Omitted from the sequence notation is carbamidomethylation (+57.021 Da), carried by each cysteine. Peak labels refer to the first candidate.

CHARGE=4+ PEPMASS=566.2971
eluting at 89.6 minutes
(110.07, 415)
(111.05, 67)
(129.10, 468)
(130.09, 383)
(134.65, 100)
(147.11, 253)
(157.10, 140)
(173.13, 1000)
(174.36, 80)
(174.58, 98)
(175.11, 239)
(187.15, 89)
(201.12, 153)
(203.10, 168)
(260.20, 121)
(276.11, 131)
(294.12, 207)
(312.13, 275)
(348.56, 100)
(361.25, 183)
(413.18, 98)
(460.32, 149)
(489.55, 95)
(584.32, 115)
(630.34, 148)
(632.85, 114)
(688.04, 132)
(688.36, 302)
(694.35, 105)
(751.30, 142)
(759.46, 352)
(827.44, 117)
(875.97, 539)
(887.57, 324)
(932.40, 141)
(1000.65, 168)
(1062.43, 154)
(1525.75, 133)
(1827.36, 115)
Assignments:
147.11  y1
260.20  y2
361.25  y3
460.32  y4
759.46  y7
887.57  y8
1000.65  y9
827.44  y14++
875.97  y15++
584.32  y15+++
688.04  y18+++
201.12  b2
129.10  y1-H2O
130.09  y1-NH3
173.13  a2
294.12  int. SSH-H2O
312.13  int. SSH
110.07  Imm-H
Potential peptides:
- TVSSHPTYEEMIKDAIVTLK | confident
PTMs: none
Precursor mass error: -0.9 ppm
Intensity explained: 66%
Bonds covered: 10 of 19
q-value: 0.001
Stretches of unproven order: T1-V2, S3-H5, T7-M11, D14-I16

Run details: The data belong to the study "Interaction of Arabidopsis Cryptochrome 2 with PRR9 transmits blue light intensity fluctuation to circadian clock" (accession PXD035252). Sample origin: Arabidopsis thaliana. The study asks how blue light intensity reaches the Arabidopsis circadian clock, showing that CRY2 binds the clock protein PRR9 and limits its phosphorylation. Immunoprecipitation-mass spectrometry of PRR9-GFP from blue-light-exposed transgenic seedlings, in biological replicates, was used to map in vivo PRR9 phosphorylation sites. Sample details: genotype: PRR9:PRR9-GFP transgenic; material: seedlings; treatment: blue light 40 µmol m-2 s-1; time: 5 h blue light from ZT0 (ZT5); medium: MS medium with 3% sucrose; extract: GFP-Trap immunoprecipitation of PRR9-GFP, on-bead trypsin digest. The sample was digested using trypsin. Peptides were fragmented with HCD and the spectra were recorded on Orbitrap Fusion Lumos.